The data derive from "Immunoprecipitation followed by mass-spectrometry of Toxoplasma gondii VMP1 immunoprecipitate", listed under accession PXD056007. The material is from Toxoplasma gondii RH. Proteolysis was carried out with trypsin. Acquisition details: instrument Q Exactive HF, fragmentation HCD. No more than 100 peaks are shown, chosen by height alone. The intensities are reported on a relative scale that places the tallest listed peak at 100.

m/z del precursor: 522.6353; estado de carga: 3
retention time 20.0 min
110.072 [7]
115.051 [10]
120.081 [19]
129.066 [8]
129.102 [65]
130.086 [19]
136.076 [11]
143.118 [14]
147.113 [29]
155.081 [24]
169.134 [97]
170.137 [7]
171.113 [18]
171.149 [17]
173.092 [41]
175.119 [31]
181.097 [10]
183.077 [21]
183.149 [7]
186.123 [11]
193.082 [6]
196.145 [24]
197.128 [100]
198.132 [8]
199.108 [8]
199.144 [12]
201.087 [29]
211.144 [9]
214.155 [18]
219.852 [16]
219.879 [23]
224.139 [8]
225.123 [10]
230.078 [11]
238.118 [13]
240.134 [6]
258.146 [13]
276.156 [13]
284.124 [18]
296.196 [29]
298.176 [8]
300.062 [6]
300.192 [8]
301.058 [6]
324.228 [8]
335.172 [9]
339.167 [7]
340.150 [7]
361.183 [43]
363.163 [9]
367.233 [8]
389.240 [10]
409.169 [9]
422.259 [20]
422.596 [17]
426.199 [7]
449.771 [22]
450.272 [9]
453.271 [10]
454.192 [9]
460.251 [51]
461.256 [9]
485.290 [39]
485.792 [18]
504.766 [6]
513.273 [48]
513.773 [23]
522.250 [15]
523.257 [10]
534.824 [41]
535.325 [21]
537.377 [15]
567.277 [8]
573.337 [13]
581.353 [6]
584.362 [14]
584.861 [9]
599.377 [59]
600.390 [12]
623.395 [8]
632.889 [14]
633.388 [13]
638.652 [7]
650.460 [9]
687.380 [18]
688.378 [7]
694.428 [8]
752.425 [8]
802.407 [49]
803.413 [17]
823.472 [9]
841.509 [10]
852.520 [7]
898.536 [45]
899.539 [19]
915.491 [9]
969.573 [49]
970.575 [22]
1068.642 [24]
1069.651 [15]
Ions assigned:
147.11 y1
276.16 y2
389.24 y3
599.38 y5
300.19 y5²⁺
841.51 y8
898.54 y9
449.77 y9²⁺
969.57 y10
485.29 y10²⁺
1068.64 y11
534.82 y11²⁺
584.36 y12²⁺
632.89 y13²⁺
422.26 y13³⁺
201.09 b2
129.10 y1-H2O
130.09 y1-NH3
258.15 y2-H2O
183.08 b2-H2O
284.12 b3-H2O
173.09 a2
296.20 int(PVV)
298.18 int(TPV)
324.23 int(PLL)
367.23 int(PVVA)
453.27 int(PLLE)
422.60 y13³⁺ 13C
450.27 y9²⁺ 13C
485.79 y10²⁺ 13C
535.33 y11²⁺ 13C
584.86 y12²⁺ 13C
633.39 y13²⁺ 13C
899.54 y9 13C
970.58 y10 13C
1069.65 y11 13C
Rank 1: EATPVVAGGGKPLLEK
Certainty: 0.99
PTMs: none | Chemical formula: C70H120N18O22 | Precursor error: +1.0 ppm | Share of listed intensity explained: 44% | Backbone bonds with an ion: 11 of 15 | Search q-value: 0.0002 | Measured neutral mass: 1564.884 Da